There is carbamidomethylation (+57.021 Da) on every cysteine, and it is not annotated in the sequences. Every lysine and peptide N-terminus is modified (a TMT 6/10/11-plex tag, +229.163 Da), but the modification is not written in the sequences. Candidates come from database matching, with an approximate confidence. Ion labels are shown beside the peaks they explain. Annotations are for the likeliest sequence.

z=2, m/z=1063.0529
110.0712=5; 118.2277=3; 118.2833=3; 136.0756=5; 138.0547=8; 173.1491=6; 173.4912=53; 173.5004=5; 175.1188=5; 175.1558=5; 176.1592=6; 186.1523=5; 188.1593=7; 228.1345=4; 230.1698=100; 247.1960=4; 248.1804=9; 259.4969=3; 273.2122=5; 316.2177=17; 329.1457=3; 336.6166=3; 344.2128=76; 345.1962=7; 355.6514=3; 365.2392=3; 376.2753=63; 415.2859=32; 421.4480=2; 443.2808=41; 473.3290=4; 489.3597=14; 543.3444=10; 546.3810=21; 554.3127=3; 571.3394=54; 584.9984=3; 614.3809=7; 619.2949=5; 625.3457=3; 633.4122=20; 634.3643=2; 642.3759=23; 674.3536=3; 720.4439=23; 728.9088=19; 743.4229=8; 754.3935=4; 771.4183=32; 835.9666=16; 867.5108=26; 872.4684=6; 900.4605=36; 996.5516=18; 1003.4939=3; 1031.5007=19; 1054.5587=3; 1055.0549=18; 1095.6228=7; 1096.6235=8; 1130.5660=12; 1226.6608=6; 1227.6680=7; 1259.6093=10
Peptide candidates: no confident match
Precursor neutral mass: 2124.091 Da

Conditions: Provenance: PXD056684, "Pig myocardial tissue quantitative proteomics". The sample analysed here came from Sus scrofa domesticus. The study asks how low cumulative doses of doxorubicin affect the myocardium of pigs with pre-existing left ventricular pressure overload from aortic banding. Sixteen pigs were split into control, doxorubicin, banding and banding plus doxorubicin groups, and the heart tissue was analysed by TMT10plex quantitative proteomics, with groups mixed within each multiplex run. Myocardial proteins were digested with trypsin on 30K filters and labelled with TMT10plex. Peptides were separated on a 50 cm C18 nano-column with a 300 min gradient and analysed on an Orbitrap Fusion by DDA with HCD fragmentation. Recorded for this sample: strain: Large White; material: myocardial tissue. The protease used was trypsin. Precursors were fragmented using HCD; instrument: Orbitrap Fusion.